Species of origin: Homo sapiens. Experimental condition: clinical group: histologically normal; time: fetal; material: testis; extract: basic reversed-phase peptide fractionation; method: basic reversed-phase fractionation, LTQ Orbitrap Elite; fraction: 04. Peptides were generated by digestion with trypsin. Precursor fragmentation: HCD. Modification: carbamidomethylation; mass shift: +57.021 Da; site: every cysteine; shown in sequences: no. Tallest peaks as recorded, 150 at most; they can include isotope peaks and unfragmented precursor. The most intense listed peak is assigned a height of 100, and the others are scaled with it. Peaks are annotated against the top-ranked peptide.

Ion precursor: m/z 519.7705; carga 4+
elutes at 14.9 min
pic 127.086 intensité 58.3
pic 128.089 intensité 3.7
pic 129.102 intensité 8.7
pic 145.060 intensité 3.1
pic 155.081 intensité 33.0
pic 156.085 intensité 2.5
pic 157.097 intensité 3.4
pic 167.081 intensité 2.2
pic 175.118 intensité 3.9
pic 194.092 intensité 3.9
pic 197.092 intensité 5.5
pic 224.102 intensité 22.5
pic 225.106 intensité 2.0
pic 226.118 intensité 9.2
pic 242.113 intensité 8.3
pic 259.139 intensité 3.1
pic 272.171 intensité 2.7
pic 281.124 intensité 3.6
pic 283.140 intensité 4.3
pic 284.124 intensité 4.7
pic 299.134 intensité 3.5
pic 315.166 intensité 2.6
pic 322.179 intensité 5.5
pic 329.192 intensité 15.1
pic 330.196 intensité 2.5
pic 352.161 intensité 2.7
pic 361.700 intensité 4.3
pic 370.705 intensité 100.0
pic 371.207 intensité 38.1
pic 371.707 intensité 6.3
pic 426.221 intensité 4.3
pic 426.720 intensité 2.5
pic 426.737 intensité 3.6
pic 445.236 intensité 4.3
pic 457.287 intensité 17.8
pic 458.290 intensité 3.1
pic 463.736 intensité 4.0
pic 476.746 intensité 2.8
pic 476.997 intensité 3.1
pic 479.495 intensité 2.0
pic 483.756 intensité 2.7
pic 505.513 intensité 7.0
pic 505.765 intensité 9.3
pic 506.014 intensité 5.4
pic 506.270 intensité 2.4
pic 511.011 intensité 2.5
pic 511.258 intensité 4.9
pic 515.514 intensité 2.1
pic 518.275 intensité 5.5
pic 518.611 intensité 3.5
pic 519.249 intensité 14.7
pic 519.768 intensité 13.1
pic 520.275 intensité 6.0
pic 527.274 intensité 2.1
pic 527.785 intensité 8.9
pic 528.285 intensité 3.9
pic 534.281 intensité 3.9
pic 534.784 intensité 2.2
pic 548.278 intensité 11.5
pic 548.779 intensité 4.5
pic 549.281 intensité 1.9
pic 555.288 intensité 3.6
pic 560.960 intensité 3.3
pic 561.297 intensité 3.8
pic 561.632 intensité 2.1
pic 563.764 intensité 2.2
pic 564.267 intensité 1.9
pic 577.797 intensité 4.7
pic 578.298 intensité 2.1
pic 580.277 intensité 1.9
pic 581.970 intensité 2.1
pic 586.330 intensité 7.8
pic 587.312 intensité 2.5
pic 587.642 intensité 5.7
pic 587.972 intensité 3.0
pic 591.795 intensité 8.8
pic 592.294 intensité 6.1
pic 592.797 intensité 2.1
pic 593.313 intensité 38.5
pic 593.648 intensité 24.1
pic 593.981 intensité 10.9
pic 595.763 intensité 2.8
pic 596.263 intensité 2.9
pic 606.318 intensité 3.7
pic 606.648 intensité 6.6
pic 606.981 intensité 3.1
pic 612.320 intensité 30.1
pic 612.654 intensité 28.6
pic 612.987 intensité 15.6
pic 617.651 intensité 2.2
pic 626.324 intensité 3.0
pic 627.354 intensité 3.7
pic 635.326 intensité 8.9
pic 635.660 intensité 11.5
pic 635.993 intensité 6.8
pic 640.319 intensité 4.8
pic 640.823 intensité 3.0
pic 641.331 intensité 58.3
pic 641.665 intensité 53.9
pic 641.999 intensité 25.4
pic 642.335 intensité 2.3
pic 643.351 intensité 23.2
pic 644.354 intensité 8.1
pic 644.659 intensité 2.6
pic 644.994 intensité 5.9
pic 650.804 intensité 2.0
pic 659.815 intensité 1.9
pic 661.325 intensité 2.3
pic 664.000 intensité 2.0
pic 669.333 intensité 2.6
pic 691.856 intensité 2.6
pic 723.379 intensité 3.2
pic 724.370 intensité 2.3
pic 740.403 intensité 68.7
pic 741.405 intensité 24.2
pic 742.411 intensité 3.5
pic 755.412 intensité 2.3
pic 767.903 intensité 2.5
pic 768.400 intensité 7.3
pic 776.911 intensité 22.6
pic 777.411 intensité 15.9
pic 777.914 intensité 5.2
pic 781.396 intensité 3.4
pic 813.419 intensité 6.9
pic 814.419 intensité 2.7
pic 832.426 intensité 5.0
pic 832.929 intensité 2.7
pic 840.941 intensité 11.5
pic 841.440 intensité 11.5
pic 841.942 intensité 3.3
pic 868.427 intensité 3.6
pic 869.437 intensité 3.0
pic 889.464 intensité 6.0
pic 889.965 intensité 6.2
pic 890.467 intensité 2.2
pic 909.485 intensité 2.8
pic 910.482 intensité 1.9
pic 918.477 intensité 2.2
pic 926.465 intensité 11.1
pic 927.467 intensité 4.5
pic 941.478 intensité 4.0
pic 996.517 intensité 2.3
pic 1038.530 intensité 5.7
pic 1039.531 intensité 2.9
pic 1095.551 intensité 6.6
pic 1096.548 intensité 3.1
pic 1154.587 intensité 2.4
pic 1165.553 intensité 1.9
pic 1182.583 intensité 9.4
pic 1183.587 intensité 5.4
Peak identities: a2 127.086, a2 M+1 128.089, internal SG 145.060, b2 155.081, b2 M+1 156.085, y1 175.118, b3-H2O 224.102, b3-H2O M+1 225.106, internal PQ 226.118, b3 242.113, y2 272.171, b4-H2O 281.124, internal GPQ 283.140, internal GEP 284.124, b4 299.134, internal KGE 315.166, y6^2 322.179, y3 329.192, y3 M+1 330.196, y7-H2O^2 361.700, y7^2 370.705, y7^2 M+1 371.207, y7^2 M+2 371.707, y8-H2O^2 426.221, y8-H2O^2 M+1 426.720, b10-H2O^2 445.236, y4 457.287, y4 M+1 458.290, y9^2 463.736, y20^4 505.513, y20^4 M+1 505.765, y20^4 M+2 506.014, y20^4 M+3 506.270, prec-NH3^4 515.514, prec^4 519.768, y10^2 527.785, y10^2 M+1 528.285, y16^3 560.960, y16^3 M+1 561.297, y16^3 M+2 561.632, y5 586.330, y17^3 593.313, y17^3 M+1 593.648, y17^3 M+2 593.981, y18^3 612.320, y18^3 M+1 612.654, y18^3 M+2 612.987, y6-NH3 626.324, y19^3 641.331, y19^3 M+1 641.665, y19^3 M+2 641.999, y19^3 M+3 642.335, y6 643.351, y6 M+1 644.354, y13^2 691.856, y7-NH3 723.379, y7 740.403, y7 M+1 741.405, y7 M+2 742.411, y15-H2O^2 767.903, y15-NH3^2 768.400, y15^2 776.911, y15^2 M+1 777.411, y15^2 M+2 777.914, y16^2 840.941, y16^2 M+1 841.440, y16^2 M+2 841.942, y17^2 889.464, y17^2 M+1 889.965, y17^2 M+2 890.467, y9 926.465, y9 M+1 927.467, prec^2 1038.530
First choice: GPSGPQGIRGDKGEPGEKGPR (near certain, 99%)
Modified residues: none | Chemical formula: C86H142N30O30 | Theoretical neutral mass: 2075.0508 Da | Precursor mass error: +1.0 ppm | Intensity explained: 76% | Bonds covered: 16 of 20 | From protein: Collagen alpha-2(I) chain (COL1A2, P08123)